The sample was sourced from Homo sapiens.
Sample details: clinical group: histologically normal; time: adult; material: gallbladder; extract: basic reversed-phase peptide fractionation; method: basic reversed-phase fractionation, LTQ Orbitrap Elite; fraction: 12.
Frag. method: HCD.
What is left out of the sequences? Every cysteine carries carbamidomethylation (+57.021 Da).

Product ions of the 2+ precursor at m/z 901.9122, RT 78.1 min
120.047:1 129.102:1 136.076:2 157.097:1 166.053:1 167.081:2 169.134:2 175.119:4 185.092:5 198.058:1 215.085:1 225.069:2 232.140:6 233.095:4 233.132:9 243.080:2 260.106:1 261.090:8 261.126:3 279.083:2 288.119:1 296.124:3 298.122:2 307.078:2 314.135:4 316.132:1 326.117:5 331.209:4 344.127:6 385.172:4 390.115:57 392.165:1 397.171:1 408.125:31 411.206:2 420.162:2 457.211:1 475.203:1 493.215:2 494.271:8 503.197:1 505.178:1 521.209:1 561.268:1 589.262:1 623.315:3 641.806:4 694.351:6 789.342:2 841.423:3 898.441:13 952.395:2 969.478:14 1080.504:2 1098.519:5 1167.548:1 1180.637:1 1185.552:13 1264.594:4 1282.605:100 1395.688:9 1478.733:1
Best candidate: EMM(ox)LPSEAGFAEYVGR (prob. 99%)
Mass error: +4.6 ppm
Intensity explained: 92%
Bonds covered: 14 of 15
Protein: Thiosulfate sulfurtransferase (TST, Q16762)
Organism: Homo sapiens
Order not fixed by the main ion series: E1-M2
Assignments: 1282.605: y12, 390.115: b3-18, 408.125: b3, 969.478: y9, 898.441: y8, 1185.552: y11, 1395.688: y13, 233.132: int. M(ox)L-28, 494.271: y4, 261.090: b2, 694.351: y6, 232.140: y2, 344.127: b3-64, 1098.519: y10, 185.092: int. PS, 175.119: y1, 233.095: a2, 1264.594: y12-18, 314.135: int. PSE, 331.209: y3, 641.806: y12^2, 385.172: int. PSEA, 623.315: y5, 261.126: int. M(ox)L, 296.124: int. PSE-18, 841.423: y7, 279.083: int. MM(ox), 167.081: int. PS-18, 243.080: b2-18, 493.215: a4, 1080.504: y10-18, 136.076: imm Y, 457.211: b4-64, 503.197: b4-18, 589.262: int. PSEAGF, 392.165: int. MM(ox)L, 288.119: int. SEA, 1478.733: y14-64, 157.097: int. VG, 521.209: b4, 129.102: int. VG-28, 1167.548: y11-18